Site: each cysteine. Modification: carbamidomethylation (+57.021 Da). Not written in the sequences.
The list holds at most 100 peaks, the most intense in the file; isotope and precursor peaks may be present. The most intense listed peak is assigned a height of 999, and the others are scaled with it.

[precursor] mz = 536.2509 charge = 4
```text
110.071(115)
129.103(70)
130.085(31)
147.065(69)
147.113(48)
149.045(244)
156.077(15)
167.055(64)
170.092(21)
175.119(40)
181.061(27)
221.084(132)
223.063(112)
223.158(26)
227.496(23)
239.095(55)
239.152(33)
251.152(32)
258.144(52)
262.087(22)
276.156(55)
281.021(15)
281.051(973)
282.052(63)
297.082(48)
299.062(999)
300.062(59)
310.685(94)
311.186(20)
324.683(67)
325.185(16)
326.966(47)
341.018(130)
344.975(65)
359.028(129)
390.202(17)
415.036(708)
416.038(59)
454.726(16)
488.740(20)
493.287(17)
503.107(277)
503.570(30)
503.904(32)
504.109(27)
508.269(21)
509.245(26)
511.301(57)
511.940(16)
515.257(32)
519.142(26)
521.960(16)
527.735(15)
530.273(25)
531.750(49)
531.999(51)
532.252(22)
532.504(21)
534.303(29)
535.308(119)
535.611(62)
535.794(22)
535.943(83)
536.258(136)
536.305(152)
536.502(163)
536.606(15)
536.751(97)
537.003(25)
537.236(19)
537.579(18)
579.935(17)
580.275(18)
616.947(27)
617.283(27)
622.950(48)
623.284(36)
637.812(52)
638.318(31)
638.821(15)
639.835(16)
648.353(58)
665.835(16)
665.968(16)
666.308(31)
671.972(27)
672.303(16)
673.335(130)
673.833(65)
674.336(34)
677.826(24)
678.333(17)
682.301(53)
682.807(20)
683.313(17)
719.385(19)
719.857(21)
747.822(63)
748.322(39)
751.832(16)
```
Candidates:
* VRPGTHMEEEGRDDKEEK (90%)
Elemental formula: C86H140N28O34S | Calculated monoisotopic mass: 2140.9807 Da | Mass error: -2.9 ppm | Matched intensity: 17% | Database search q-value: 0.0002 | Residues whose order the peaks leave open: V1-T5, G11-K15
Ion assignments: 110.071 -> imm. H | 129.103 -> y1-H2O | 130.085 -> y1-NH3 | 147.113 -> y1 | 239.152 -> b2-NH3 | 258.144 -> y2-H2O | 276.156 -> y2 | 324.683 -> b6++ | 325.185 -> b6++ isotope | 390.202 -> b7++ | 454.726 -> b8++ | 488.740 -> y8++ | 493.287 -> b5-H2O | 511.301 -> b5 | 531.750 -> precursor-H2O++++ | 531.999 -> precursor-NH3++++ | 532.252 -> precursor-NH3++++ isotope | 532.504 -> precursor-NH3++++ 2nd isotope | 536.258 -> precursor++++ | 579.935 -> b15+++ | 580.275 -> b15+++ isotope | 622.950 -> b16+++ | 623.284 -> b16+++ isotope | 648.353 -> b6 | 665.968 -> b17+++ | 666.308 -> b17+++ isotope | 682.301 -> y11++ | 682.807 -> y11++ isotope | 683.313 -> y11++ 2nd isotope | 747.822 -> y12++ | 748.322 -> y12++ isotope

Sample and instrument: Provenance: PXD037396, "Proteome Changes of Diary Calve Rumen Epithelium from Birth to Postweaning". Sample source (organism): Bos taurus. Sample details: strain: Holstein; material: rumen epithelium. Digestion protease: trypsin. Measured on Q Exactive HF (HCD).